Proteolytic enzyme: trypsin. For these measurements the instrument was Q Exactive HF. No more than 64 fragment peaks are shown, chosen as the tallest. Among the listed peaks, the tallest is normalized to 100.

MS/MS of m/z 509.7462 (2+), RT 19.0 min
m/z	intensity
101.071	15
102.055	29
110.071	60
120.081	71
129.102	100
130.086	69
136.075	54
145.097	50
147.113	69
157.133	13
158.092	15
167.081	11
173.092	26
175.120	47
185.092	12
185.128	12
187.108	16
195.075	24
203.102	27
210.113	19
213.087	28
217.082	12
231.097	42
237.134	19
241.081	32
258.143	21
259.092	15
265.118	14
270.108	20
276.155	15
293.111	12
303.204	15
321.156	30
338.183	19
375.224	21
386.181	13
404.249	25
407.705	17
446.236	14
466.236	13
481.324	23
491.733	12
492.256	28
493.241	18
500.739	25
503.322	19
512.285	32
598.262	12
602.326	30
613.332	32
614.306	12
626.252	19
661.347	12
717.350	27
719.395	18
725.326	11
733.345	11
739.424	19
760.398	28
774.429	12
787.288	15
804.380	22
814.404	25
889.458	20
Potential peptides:
  EEFTHVEK - 0.99
Elemental formula: C45H67N11O16
Calculated monoisotopic mass: 1017.4767 Da
Intensity explained: 45%
Bonds covered: 6 of 7
Neutral mass: 1017.478 Da
Ions assigned:
ion	m/z
y1	147.113
y2	276.155
y3	375.224
y4	512.285
y5	613.332
y6	760.398
b2	259.092
y1-H2O	129.102
y1-NH3	130.086
y2-H2O	258.143
b2-H2O	241.081
b5-H2O	626.252
b6-H2O	725.326
a1	102.055
a2	231.097
prec-H2O²⁺	500.739
int(THV)	338.183
int(FTH)	386.181
imm H	110.071
imm F	120.081
Probable co-eluting peptide: TTPDGVEAAR, 2+, precursor 508.75. Ions: y1 175.120, b2 203.102, y4 446.236, y6 602.326, y7 717.350, y8 814.404